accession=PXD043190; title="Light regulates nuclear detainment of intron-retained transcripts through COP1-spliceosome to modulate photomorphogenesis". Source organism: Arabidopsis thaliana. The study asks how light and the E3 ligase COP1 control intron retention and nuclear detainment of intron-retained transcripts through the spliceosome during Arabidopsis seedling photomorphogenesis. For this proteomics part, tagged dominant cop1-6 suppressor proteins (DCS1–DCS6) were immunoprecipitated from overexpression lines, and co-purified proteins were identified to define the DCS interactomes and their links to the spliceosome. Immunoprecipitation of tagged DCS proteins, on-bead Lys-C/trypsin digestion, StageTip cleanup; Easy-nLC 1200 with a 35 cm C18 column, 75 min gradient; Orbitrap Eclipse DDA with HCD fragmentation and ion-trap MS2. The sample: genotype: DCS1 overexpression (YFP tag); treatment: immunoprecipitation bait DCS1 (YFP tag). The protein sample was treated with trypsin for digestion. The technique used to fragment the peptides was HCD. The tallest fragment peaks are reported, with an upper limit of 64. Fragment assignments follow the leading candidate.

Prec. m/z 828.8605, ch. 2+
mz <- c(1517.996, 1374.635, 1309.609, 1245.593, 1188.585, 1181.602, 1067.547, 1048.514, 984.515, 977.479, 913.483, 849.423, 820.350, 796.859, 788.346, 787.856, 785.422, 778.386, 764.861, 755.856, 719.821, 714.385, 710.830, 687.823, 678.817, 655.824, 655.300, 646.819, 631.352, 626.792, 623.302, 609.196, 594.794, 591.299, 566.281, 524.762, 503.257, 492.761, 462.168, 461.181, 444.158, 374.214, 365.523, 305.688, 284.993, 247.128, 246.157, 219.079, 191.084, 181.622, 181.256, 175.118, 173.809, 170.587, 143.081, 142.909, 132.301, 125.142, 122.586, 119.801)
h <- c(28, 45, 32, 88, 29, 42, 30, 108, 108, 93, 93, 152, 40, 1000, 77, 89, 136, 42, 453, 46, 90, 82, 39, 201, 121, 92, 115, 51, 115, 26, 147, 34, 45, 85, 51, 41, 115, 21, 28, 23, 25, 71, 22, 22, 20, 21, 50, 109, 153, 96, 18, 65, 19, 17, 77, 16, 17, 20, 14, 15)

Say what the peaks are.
{"y1": 175.118, "y2": 246.157, "y3": 374.214, "y4": 503.257, "y5": 631.352, "y6": 778.386, "y7": 849.423, "y8": 977.479, "y9": 1048.514, "y9++": 524.762, "y11++": 626.792, "y12": 1309.609, "y12++": 655.300, "y13++": 719.821, "b2": 219.079, "b5": 462.168, "b6": 609.196, "y6-CH4SO": 714.385, "y7-CH4SO": 785.422, "y8-CH4SO": 913.483, "y9-CH4SO": 984.515, "y9-CH4SO++": 492.761, "y11-CH4SO++": 594.794, "y12-CH4SO": 1245.593, "y12-CH4SO++": 623.302, "y13-CH4SO": 1374.635, "y13-CH4SO++": 687.823, "b5-H2O": 444.158, "a2": 191.084, "precursor-CH4SO++": 796.859, "precursor-NH3++": 820.350}

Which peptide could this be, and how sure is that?
#1 SMEGGM[Oxidation]AQAM[Oxidation]KEQAR | very strong

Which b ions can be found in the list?
b2, b5 and b6.

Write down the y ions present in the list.
y1, y2, y3, y4, y5, y6, y7, y8, y9, y11, y12 and y13.

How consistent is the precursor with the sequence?
The computed m/z is 828.8606; the error is therefore -0.1 ppm.

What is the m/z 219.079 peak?
At m/z 219.079 the ion is b2, which denotes the first 2 residues (SM), charge 1+.